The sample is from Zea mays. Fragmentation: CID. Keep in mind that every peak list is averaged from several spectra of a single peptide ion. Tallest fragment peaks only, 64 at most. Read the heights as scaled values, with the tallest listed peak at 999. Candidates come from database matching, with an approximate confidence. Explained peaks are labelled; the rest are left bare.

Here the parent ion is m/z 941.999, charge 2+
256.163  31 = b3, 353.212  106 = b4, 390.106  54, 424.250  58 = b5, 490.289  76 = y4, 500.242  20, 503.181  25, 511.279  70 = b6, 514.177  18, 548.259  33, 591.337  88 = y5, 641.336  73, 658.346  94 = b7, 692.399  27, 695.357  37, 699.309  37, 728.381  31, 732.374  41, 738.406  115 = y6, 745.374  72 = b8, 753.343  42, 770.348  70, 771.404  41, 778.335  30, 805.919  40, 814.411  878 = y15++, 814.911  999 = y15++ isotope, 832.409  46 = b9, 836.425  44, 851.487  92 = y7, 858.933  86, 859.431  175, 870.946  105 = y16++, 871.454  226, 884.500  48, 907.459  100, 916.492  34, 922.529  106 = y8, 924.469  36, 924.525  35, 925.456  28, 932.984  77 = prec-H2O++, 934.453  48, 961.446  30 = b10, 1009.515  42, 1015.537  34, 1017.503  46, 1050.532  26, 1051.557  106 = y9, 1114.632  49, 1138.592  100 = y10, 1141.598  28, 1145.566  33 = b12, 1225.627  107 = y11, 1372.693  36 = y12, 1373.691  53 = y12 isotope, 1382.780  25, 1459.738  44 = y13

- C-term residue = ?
  R, that is, arginine.

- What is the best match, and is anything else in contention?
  {"AALPASFSSEALFTTLTR": "firm"}

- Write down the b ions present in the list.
  b3, b4, b5, b6, b7, b8, b9, b10 and b12.